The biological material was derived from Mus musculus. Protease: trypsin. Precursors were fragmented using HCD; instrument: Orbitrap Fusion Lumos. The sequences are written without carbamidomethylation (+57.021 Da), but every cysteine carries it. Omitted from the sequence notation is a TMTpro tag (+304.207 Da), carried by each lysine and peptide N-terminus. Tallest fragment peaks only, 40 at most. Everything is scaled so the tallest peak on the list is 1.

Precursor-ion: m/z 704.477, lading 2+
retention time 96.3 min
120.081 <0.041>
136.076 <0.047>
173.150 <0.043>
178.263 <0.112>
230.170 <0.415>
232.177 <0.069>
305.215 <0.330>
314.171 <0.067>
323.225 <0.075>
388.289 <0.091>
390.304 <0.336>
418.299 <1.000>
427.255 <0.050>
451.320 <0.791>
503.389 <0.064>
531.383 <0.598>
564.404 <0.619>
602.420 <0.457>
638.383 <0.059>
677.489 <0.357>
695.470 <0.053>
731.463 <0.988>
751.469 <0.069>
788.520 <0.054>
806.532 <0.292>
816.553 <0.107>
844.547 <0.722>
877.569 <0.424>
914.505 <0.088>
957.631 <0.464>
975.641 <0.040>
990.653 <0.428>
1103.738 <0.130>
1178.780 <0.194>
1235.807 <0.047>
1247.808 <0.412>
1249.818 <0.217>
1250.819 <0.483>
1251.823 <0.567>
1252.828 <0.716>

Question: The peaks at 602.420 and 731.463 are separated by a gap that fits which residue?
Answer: A gap of 129.043 fits glutamate (E), residue mass 129.043.

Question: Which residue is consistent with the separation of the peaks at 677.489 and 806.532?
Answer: The residue matching the gap of 129.043 is glutamate (E), residue mass 129.043.

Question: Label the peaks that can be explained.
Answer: 305.215 (tag ion), 314.171 (internal LAE), 390.304 (a1), 418.299 (b1), 427.255 (internal LAEI), 451.320 (y1), 503.389 (a2), 531.383 (b2), 564.404 (y2), 602.420 (b3), 677.489 (y3), 695.470 (precursor-H2O²⁺), 731.463 (b4), 788.520 (y4-H2O), 806.532 (y4), 816.553 (a5), 844.547 (b5), 877.569 (y5), 957.631 (b6), 990.653 (y6)

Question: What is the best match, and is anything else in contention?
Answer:
- LLAEILK (confident, 98%)